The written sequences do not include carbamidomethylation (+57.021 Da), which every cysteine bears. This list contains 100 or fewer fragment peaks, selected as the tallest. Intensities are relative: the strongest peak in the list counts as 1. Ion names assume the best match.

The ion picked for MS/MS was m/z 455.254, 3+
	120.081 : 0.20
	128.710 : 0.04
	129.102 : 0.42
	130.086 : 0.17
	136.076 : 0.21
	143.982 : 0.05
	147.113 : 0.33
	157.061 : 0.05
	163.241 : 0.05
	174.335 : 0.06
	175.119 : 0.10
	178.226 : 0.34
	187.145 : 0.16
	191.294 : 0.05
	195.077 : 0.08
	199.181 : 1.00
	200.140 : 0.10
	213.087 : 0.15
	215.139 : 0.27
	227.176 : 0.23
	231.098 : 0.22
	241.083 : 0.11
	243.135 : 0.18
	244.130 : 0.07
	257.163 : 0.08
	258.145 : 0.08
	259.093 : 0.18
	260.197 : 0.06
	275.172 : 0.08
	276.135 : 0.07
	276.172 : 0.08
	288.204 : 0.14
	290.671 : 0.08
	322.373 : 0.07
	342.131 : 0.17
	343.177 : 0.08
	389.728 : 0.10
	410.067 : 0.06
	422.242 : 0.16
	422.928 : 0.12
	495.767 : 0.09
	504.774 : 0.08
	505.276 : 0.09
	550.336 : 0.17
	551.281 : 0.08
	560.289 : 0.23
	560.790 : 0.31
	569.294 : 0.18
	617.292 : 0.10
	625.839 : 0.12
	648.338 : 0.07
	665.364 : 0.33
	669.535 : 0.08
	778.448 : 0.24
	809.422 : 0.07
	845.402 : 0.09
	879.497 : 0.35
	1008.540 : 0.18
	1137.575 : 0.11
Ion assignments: 120.08 F immonium | 129.10 y1-18 | 130.09 y1-17 | 147.11 y1 | 187.15 int. TI-28 | 199.18 a2 | 213.09 int. ET-18 | 215.14 int. TI | 227.18 b2 | 231.10 int. ET | 241.08 int. EE-18 | 243.14 int. IE | 244.13 int. DK | 257.16 y2-18 | 258.15 y2-17 | 259.09 int. EE | 275.17 y2 | 276.14 int. FQ | 276.17 int. KF | 389.73 y6^2 | 422.24 y3 | 495.77 y8-18^2 | 504.77 y8^2 | 505.28 y8^2 iso1 | 550.34 y4 | 560.29 y9-18^2 | 560.79 y9-18^2 iso1 | 569.29 y9^2 | 625.84 y10^2 | 648.34 y5-17 | 665.36 y5 | 778.45 y6 | 879.50 y7 | 1008.54 y8 | 1137.58 y9
Peptide call: LIEETIDKFQK
How sure: confident
Chemical formula: C62H102N14O20
Theoretical neutral mass: 1362.7395 Da
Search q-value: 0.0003
Neutral mass: 1362.740 Da
Order not shown by the fragments: none

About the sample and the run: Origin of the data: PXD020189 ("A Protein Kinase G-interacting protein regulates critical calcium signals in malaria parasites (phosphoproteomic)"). Source organism: Plasmodium berghei ANKA. Recorded for this sample: strain: ANKA. Digestion enzyme: trypsin. Analysis was carried out on Orbitrap Fusion Lumos.